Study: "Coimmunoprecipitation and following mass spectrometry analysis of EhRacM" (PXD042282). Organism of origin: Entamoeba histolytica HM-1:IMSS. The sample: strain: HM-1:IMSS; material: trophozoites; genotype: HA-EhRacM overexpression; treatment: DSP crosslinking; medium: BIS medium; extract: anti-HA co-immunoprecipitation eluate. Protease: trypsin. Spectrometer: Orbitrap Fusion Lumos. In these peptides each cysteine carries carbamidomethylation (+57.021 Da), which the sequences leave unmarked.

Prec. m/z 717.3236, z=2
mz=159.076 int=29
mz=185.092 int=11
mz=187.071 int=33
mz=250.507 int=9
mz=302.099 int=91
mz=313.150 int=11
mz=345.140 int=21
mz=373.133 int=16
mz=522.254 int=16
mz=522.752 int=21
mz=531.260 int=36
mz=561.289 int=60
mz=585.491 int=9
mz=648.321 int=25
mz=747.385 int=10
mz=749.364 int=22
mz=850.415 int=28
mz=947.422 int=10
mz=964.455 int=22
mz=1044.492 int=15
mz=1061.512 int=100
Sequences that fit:
#1 GEDAPNTTSPSTEK 0.99
Formula: C57H92N16O27; Mass error: +0.6 ppm; Share of listed intensity explained: 90%; Cleavages seen: 8 of 13; Protein: small monomeric GTPase (EHI_198330, C4MA96); Organism: Entamoeba histolytica; Measured neutral mass: 1432.633 Da; Residues whose order the peaks leave open: G1-E2, P10-K14
Marked peaks: 159.08 is a2+, 185.09 is int SP, 187.07 is b2+, 302.10 is b3+, 313.15 is int PNT, 345.14 is a4+, 373.13 is b4+, 522.25 is y10-H2O++, 531.26 is y10++, 561.29 is y5+, 648.32 is y6+, 749.36 is y7+, 850.42 is y8+, 964.46 is y9+, 1044.49 is y10-NH3+, 1061.51 is y10+